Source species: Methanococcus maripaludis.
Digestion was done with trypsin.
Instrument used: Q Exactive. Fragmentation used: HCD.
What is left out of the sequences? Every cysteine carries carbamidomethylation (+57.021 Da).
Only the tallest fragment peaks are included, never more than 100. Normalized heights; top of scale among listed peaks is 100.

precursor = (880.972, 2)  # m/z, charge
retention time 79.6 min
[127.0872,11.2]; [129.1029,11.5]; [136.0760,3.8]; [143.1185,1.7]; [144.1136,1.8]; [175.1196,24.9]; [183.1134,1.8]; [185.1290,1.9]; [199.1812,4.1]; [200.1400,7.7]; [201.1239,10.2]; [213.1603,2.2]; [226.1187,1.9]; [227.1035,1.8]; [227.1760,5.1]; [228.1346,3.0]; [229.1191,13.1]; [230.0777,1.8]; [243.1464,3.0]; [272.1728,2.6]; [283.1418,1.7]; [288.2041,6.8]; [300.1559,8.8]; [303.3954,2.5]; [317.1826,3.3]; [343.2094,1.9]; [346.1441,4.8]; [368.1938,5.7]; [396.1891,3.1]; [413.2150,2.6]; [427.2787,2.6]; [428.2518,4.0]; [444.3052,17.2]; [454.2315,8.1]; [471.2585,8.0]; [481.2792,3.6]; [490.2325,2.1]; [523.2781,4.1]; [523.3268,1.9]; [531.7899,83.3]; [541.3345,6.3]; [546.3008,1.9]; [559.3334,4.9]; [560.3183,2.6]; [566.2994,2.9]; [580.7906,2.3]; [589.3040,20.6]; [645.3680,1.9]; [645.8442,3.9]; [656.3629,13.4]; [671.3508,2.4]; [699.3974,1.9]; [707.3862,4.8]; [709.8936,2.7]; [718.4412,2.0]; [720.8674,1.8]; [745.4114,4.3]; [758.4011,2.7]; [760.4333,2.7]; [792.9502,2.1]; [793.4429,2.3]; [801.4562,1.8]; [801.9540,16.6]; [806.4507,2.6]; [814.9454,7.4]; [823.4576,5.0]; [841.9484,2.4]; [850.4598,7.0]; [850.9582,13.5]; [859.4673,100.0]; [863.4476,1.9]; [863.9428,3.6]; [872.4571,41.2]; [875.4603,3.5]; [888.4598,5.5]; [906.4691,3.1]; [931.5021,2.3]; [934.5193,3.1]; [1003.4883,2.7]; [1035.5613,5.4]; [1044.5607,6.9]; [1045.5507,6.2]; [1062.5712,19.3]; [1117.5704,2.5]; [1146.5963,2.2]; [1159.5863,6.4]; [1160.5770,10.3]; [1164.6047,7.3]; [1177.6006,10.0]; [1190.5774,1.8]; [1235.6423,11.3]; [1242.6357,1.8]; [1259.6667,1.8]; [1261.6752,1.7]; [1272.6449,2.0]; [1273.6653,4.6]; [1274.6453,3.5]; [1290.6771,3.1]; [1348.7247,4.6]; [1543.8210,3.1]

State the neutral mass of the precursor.
1759.929 Da = 2 × (m/z − 1.00728).

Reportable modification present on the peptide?
No modification to report.

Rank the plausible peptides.
LGGNALAETQVFGSIAGR [high]

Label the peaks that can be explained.
143.1185 = a2; 175.1196 = y1; 200.1400 = a3; 228.1346 = b3; 396.1891 = b5-NH3; 413.2150 = b5; 560.3183 = y6; 707.3862 = y7; 758.4011 = y15-H2O++; 806.4507 = y8; 872.4571 = parent-NH3++; 934.5193 = y9; 1035.5613 = y10; 1146.5963 = y11-H2O; 1164.6047 = y11; 1235.6423 = y12; 1348.7247 = y13

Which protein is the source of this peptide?
Fumarate reductase (CoM/CoB) subunit A (HNP85_000987, A0A7J9RXV0), residues 377 to 394; the same sequence is also encoded elsewhere (other genes: 10).